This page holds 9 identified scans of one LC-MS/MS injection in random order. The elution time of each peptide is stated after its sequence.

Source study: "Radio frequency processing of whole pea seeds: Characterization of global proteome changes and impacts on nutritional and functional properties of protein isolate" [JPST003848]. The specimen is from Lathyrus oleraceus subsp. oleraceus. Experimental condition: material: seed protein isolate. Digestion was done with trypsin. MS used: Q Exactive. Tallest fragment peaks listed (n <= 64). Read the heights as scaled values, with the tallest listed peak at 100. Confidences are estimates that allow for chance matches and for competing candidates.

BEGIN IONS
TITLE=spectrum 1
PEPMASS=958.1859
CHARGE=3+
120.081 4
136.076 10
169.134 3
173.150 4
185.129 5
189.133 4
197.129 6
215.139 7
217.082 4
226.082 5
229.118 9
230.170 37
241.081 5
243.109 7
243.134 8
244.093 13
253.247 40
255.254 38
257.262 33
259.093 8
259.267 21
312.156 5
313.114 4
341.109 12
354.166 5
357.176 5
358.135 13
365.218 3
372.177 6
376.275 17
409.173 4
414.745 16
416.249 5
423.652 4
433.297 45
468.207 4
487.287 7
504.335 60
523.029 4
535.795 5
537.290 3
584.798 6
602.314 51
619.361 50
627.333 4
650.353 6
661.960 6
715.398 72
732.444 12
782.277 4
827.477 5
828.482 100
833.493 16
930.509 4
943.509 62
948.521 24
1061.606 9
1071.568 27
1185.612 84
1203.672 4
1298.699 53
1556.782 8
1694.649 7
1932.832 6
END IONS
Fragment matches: 376.28 -> y1, 433.30 -> y2, 504.34 -> y3, 619.36 -> y4, 732.44 -> y5, 833.49 -> y6, 948.52 -> y7, 1061.61 -> y8, 1203.67 -> y10, 416.25 -> b1, 487.29 -> b2, 602.31 -> b3, 715.40 -> b4, 828.48 -> b5, 943.51 -> b6, 1071.57 -> b7, 1185.61 -> b8, 1298.70 -> b9, 1556.78 -> b11, 930.51 -> y7-H2O, 185.13 -> int(IA), 197.13 -> int(TI-H2O), 215.14 -> int(TI), 217.08 -> int(DT), 229.12 -> int(DL), 241.08 -> int(EE-H2O), 243.11 -> int(QN), 243.13 -> int(IE), 244.09 -> int(DQ), 259.09 -> int(EE), 354.17 -> int(IEE-H2O), 357.18 -> int(IDQ), 358.14 -> int(DQN), 372.18 -> int(IEE), 230.17 -> intact tag
Peptide candidates:
  (tmt)-WADLIDQNIEEIAALDTIDAGK(tmt) (confidence 99%)
RT (min): 101.3

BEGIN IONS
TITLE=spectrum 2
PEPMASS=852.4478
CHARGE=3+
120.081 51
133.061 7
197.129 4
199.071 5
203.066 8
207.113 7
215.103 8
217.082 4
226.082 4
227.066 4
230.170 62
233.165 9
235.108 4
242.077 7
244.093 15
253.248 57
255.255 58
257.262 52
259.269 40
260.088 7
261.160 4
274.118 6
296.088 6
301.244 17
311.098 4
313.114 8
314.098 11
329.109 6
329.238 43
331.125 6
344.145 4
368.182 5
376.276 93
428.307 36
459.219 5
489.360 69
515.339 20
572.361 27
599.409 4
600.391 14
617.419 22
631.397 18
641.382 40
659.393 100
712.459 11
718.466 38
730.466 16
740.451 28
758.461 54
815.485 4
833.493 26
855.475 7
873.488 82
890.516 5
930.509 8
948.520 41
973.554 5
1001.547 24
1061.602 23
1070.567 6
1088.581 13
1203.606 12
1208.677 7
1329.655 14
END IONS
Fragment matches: 376.28 -> y1, 489.36 -> y2, 617.42 -> y3, 718.47 -> y4, 833.49 -> y5, 948.52 -> y6, 1061.60 -> y7, 1208.68 -> y8, 329.24 -> b1, 428.31 -> b2, 515.34 -> b3, 572.36 -> b4, 659.39 -> b5, 758.46 -> b6, 873.49 -> b7, 1001.55 -> b8, 1088.58 -> b9, 1203.61 -> b10, 599.41 -> y3-H2O, 600.39 -> y3-NH3, 815.49 -> y5-H2O, 930.51 -> y6-H2O, 641.38 -> b5-H2O, 740.45 -> b6-H2O, 855.48 -> b7-H2O, 1070.57 -> b9-H2O, 1329.66 -> b12-H2O, 301.24 -> a1, 631.40 -> a5, 730.47 -> a6, 973.55 -> a8, 199.07 -> int(DT-H2O), 203.07 -> int(SD), 207.11 -> int(SF-CO), 215.10 -> int(VD), 217.08 -> int(DT), 233.17 -> int(FL-CO), 235.11 -> int(SF), 242.08 -> int(SDG-H2O), 244.09 -> int(DQ), 260.09 -> int(SDG), 261.16 -> int(FL), 313.11 -> int(DQS-H2O), 331.13 -> int(DQS), 344.15 -> int(LDD), 120.08 -> imm F, 230.17 -> intact tag
Peptide candidates:
  (tmt)-VVSGSVDQSDGSFLDDTQLK(tmt) (confidence 99%)
RT (min): 66.1

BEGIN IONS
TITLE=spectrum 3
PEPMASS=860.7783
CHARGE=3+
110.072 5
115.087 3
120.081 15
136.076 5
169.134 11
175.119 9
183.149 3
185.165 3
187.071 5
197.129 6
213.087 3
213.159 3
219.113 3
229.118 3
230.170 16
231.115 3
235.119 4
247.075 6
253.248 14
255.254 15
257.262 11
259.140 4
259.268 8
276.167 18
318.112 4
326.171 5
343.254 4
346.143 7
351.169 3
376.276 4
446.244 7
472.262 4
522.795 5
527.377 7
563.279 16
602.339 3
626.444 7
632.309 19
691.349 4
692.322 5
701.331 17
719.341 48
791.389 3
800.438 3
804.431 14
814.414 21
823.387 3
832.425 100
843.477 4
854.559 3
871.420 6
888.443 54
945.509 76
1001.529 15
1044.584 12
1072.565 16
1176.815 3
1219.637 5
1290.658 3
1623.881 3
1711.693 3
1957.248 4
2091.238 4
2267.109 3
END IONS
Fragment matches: 175.12 -> y1, 276.17 -> y2, 563.28 -> y5, 692.32 -> y6, 791.39 -> y7, 888.44 -> y8, 1001.53 -> y9, 1072.57 -> y10, 1219.64 -> y11, 446.24 -> b2, 632.31 -> b4, 719.34 -> b5, 832.43 -> b6, 945.51 -> b7, 1044.58 -> b8, 259.14 -> y2-NH3, 871.42 -> y8-NH3, 701.33 -> b5-H2O, 814.41 -> b6-H2O, 691.35 -> a5, 804.43 -> a6, 1290.66 -> p++, 169.13 -> int(PV-CO), 185.17 -> int(IV-CO), 187.07 -> int(DA), 197.13 -> int(PV), 213.16 -> int(IV), 219.11 -> int(AF), 229.12 -> int(VE), 231.12 -> int(VM), 247.08 -> int(MD), 318.11 -> int(MDA), 326.17 -> int(PVE), 346.14 -> int(VMD), 120.08 -> imm F, 230.17 -> intact tag
Peptide candidates:
  (tmt)-TDADSIIVMDAFALPVEGTETR (confidence 99%)
RT (min): 88.5

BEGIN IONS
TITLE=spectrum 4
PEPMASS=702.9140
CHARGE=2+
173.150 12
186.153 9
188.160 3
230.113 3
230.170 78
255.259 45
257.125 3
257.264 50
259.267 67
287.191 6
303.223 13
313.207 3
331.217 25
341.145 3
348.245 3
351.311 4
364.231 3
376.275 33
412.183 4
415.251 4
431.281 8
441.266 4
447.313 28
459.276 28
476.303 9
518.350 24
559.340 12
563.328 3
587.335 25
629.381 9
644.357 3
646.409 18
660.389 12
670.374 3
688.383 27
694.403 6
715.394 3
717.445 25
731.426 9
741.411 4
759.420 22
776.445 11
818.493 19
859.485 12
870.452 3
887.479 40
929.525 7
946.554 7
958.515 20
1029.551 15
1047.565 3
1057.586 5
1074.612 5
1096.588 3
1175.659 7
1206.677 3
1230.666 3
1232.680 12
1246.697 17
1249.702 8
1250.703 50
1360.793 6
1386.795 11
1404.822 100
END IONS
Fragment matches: 376.28 -> y1, 447.31 -> y2, 518.35 -> y3, 646.41 -> y4, 717.45 -> y5, 818.49 -> y6, 946.55 -> y7, 1074.61 -> y8, 331.22 -> b1, 459.28 -> b2, 587.34 -> b3, 688.38 -> b4, 759.42 -> b5, 887.48 -> b6, 958.52 -> b7, 1029.55 -> b8, 629.38 -> y4-NH3, 929.53 -> y7-NH3, 1057.59 -> y8-NH3, 441.27 -> b2-H2O, 670.37 -> b4-H2O, 741.41 -> b5-H2O, 870.45 -> b6-NH3, 303.22 -> a1, 431.28 -> a2, 559.34 -> a3, 660.39 -> a4, 731.43 -> a5, 859.49 -> a6, 694.40 -> p-NH3++, 1404.82 -> p, 230.11 -> int(QT), 257.13 -> int(QQ), 230.17 -> intact tag
Peptide candidates:
  (tmt)-TQQTAQAAK(tmt) (confidence 99%)
RT (min): 21.4

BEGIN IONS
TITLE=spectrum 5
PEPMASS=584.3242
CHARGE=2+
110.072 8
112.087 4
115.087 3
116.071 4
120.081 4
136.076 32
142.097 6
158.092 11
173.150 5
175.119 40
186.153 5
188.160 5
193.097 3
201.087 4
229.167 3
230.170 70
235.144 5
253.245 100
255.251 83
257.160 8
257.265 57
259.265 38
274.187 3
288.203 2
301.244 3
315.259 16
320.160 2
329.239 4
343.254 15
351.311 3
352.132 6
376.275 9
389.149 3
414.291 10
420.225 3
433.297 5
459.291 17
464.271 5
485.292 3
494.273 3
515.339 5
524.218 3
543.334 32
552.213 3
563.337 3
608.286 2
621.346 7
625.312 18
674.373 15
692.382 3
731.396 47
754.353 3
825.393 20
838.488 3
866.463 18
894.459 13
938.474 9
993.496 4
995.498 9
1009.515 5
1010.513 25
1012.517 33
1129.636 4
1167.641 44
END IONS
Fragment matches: 175.12 -> y1, 274.19 -> y2, 494.27 -> y4, 625.31 -> y5, 754.35 -> y6, 825.39 -> y7, 343.25 -> b1, 414.29 -> b2, 543.33 -> b3, 674.37 -> b4, 731.40 -> b5, 894.46 -> b6, 158.09 -> y1-NH3, 257.16 -> y2-NH3, 420.23 -> y3-NH3, 608.29 -> y5-NH3, 315.26 -> a1, 515.34 -> a3, 866.46 -> a6, 1167.64 -> p, 320.16 -> int(GYV), 352.13 -> int(MGY), 389.15 -> int(AEMG), 112.09 -> imm R-NH3, 136.08 -> imm Y, 230.17 -> intact tag
Peptide candidates:
  (tmt)-IAEMGYVR (confidence 99%)
RT (min): 44.3

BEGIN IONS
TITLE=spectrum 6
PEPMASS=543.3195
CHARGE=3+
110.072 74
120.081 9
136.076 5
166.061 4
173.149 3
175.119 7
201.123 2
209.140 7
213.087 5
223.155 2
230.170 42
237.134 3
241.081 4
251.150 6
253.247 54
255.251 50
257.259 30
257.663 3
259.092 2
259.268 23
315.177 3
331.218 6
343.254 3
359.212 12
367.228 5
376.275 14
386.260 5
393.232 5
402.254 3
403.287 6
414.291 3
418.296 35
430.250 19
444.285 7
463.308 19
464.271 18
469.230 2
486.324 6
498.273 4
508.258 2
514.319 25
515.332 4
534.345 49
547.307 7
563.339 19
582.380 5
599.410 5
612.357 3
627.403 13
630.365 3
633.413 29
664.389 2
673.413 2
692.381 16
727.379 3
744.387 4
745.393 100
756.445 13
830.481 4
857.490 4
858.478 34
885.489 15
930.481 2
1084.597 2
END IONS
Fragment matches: 376.28 -> y1, 463.31 -> y2, 534.35 -> y3, 633.41 -> y4, 359.21 -> b1, 430.25 -> b2, 630.37 -> b4, 745.39 -> b5, 858.48 -> b6, 498.27 -> b7++, 223.16 -> y2-H2O++, 612.36 -> b4-H2O, 727.38 -> b5-H2O, 331.22 -> a1, 402.25 -> a2, 830.48 -> a6, 201.12 -> int(LS), 209.14 -> int(HV-CO), 237.13 -> int(HV), 251.15 -> int(LH), 110.07 -> imm H, 230.17 -> intact tag
Peptide candidates:
  (tmt)-EALSDLHVASK(tmt) (confidence 99%)
RT (min): 44.3

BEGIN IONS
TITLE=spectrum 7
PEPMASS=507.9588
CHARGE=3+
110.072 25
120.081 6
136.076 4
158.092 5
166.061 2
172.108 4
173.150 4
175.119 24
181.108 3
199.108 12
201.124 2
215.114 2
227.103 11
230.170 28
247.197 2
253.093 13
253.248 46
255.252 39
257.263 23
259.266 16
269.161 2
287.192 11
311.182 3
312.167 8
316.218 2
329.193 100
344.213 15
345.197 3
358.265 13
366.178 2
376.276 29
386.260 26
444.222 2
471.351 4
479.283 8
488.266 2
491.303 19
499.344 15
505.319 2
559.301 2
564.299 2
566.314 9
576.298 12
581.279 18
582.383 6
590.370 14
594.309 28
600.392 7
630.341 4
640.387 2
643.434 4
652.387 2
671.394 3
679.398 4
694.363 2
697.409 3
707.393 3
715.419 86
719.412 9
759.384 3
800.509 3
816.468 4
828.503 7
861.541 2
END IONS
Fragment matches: 175.12 -> y1, 329.19 -> y3, 444.22 -> y4, 581.28 -> y5, 694.36 -> y6, 287.19 -> b1, 386.26 -> b2, 499.34 -> b3, 600.39 -> b4, 715.42 -> b5, 828.50 -> b6, 158.09 -> y1-NH3, 215.11 -> y2-NH3, 311.18 -> y3-H2O, 312.17 -> y3-NH3, 582.38 -> b4-H2O, 697.41 -> b5-H2O, 358.27 -> a2, 471.35 -> a3, 800.51 -> a6, 253.09 -> int(HD), 366.18 -> int(IHD), 110.07 -> imm H, 230.17 -> intact tag
Peptide candidates:
  (tmt)-GVITDIIHDPGR (confidence 99%)
RT (min): 50.0

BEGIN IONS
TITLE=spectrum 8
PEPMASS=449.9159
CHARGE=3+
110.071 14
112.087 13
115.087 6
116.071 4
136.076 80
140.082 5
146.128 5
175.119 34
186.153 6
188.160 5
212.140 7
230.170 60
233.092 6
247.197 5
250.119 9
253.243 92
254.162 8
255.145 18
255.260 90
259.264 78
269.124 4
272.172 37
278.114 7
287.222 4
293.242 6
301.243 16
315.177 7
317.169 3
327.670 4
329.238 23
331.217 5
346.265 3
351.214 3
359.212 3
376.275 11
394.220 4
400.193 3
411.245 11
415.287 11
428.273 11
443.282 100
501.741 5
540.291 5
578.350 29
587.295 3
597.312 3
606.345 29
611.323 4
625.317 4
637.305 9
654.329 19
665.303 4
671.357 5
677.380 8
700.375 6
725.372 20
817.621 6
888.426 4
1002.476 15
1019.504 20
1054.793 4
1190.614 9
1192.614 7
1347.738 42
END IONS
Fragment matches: 175.12 -> y1, 272.17 -> y2, 428.27 -> y3, 671.36 -> y5, 1019.50 -> y8, 329.24 -> b1, 443.28 -> b2, 606.35 -> b3, 677.38 -> b4, 254.16 -> y2-H2O, 255.15 -> y2-NH3, 411.25 -> y3-NH3, 540.29 -> y4-NH3, 654.33 -> y5-NH3, 327.67 -> y5-NH3++, 725.37 -> y6-NH3, 888.43 -> y7-NH3, 1002.48 -> y8-NH3, 501.74 -> y8-NH3++, 301.24 -> a1, 415.29 -> a2, 578.35 -> a3, 1347.74 -> p, 250.12 -> int(NY-CO), 278.11 -> int(NY), 400.19 -> int(NER), 112.09 -> imm R-NH3, 136.08 -> imm Y, 230.17 -> intact tag
Peptide candidates:
  (tmt)-VNYANERPR (confidence 99%)
RT (min): 20.7

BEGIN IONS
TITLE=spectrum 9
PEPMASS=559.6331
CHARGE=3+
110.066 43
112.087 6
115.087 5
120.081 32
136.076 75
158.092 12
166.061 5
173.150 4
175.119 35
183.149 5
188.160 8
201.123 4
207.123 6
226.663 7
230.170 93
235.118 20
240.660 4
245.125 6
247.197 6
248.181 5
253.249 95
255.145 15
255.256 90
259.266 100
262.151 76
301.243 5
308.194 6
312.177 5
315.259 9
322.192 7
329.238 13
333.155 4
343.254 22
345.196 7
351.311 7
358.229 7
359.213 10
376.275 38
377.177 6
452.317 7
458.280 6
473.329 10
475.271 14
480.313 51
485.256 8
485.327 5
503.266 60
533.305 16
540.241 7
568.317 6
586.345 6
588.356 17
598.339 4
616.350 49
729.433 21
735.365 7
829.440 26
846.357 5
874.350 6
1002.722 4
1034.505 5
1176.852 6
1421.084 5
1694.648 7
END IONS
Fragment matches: 175.12 -> y1, 533.31 -> y5, 735.37 -> y7, 1034.51 -> y10, 343.25 -> b1, 480.31 -> b2, 240.66 -> b2++, 322.19 -> b3++, 829.44 -> b5, 158.09 -> y1-NH3, 315.26 -> a1, 452.32 -> a2, 112.09 -> imm R-NH3, 136.08 -> imm Y, 230.17 -> intact tag
Peptide candidates:
  (tmt)-LHYADLSDASSLR (confidence 95%)
RT (min): 46.2